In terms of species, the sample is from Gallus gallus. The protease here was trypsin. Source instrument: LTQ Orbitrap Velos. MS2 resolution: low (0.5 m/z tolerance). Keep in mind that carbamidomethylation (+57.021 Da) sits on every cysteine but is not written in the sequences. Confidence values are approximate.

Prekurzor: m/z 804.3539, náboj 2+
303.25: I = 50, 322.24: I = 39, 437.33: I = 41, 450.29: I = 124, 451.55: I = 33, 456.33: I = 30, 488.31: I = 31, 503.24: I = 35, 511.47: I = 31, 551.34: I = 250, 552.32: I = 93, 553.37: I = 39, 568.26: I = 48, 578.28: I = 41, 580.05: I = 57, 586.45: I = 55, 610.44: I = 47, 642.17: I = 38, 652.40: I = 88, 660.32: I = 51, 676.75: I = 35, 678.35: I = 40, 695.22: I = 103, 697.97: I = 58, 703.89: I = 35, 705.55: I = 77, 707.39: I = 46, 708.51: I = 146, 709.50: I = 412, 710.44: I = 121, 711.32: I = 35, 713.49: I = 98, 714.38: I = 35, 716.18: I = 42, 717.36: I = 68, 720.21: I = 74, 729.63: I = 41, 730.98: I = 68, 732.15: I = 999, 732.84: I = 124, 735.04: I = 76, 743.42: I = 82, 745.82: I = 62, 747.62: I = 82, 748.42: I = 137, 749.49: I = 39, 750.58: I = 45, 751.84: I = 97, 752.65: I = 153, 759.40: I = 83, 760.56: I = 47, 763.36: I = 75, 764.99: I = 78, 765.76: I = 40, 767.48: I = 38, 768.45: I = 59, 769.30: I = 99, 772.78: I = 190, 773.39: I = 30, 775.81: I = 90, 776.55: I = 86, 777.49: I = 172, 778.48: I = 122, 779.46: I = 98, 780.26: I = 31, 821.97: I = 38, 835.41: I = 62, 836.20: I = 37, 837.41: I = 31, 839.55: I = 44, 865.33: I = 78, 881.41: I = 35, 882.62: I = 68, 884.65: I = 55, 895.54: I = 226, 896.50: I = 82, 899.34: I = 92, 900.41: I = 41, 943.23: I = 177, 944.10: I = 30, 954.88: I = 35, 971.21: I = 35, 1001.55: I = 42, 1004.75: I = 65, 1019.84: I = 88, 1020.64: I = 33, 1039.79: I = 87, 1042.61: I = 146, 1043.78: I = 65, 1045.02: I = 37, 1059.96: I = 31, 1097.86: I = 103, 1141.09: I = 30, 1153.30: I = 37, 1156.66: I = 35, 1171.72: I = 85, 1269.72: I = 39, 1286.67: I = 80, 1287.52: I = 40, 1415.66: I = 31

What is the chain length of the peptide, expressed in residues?
Peptide length = 14 residues.

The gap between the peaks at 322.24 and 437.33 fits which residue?
The residue matching the gap of 115.09 is aspartate (D), residue mass 115.03.

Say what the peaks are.
303.25 = y2, 450.29 = y3, 551.34 = y4, 652.40 = y5, 709.50 = y6, 895.54 = y8, 1042.61 = y9, 1171.72 = y10, 1286.67 = y11, 322.24 = b3, 437.33 = b4, 713.49 = b6, 899.34 = b8, 708.51 = y12-H2O++, 695.22 = b6-H2O, 881.41 = b8-H2O, 552.32 = y4 isotope, 710.44 = y6 isotope, 714.38 = b6 isotope, 896.50 = y8 isotope, 900.41 = b8 isotope, 1043.78 = y9 isotope

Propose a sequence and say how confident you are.
SSFDEM(ox)VSGTTFQR, very strong

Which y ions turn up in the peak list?
y2, y3, y4, y5, y6, y8, y9, y10 and y11.

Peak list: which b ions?
b3, b4, b6 and b8.

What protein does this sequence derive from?
2-oxoglutarate dehydrogenase-like, mitochondrial (OGDHL, A0A8V0YAD5), residues 860 to 873.

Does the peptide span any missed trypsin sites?
None were missed.